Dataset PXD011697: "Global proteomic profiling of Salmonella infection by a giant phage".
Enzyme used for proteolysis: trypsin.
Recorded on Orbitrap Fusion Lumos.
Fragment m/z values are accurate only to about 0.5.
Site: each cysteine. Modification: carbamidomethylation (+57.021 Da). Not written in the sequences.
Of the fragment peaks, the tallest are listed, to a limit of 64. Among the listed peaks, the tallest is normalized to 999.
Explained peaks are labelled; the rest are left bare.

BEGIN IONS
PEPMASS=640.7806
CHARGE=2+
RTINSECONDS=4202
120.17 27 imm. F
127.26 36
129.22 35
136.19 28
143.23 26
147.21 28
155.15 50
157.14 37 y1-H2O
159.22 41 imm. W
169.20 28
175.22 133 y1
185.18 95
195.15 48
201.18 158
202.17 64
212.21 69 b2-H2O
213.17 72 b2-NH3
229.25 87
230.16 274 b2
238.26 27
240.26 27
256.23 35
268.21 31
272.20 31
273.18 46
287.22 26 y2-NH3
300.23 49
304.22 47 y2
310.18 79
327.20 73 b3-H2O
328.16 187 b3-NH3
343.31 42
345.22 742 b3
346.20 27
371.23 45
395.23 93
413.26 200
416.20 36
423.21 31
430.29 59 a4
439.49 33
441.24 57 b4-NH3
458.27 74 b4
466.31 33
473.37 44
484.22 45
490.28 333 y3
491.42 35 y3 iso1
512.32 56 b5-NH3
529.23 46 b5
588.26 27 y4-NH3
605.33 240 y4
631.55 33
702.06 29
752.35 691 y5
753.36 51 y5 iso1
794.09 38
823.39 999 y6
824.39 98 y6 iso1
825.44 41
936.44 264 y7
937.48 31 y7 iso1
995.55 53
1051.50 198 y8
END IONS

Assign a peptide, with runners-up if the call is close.
DNDLAFDWER
Conf.: confident